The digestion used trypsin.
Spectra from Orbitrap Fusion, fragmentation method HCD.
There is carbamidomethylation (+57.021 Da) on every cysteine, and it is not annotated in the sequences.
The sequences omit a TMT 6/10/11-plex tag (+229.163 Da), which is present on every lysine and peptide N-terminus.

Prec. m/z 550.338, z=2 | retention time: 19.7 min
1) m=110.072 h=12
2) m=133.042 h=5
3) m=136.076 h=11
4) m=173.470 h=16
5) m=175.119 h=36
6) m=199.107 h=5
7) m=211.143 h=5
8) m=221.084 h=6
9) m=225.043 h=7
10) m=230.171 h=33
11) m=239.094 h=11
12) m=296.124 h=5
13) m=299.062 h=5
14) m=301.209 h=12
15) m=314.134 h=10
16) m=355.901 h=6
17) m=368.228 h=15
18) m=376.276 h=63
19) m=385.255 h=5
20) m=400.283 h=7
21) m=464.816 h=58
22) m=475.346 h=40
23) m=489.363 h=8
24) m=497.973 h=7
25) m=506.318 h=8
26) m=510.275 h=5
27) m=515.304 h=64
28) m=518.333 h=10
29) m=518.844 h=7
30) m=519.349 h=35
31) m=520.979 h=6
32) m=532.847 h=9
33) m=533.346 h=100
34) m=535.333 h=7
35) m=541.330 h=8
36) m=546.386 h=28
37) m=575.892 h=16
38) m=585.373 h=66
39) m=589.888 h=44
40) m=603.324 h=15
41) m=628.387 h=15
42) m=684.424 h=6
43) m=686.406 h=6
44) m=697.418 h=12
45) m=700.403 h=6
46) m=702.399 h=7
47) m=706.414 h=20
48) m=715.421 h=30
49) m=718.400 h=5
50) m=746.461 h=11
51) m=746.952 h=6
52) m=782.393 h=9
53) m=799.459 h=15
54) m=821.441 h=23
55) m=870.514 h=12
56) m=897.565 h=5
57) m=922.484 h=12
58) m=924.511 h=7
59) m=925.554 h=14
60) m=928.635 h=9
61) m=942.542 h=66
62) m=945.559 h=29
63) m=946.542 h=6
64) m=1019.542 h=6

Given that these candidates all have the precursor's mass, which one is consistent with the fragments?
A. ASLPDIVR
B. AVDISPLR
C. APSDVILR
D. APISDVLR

Chosen: B (AVDISPLR). For the b and y ions, the match counts are 4 for A, 11 for B, 4 for C and 4 for D.

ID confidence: 0.99
What each peak is:
585.373,y5
515.304,b3
175.119,y1
230.171,tag ion
715.421,b5
628.387,b4
799.459,y7
368.228,y3-NH3
925.554,b7
301.209,b1
697.418,b5-H2O
541.330,precursor-H2O^2
400.283,b2
700.403,y6
385.255,y3
897.565,a7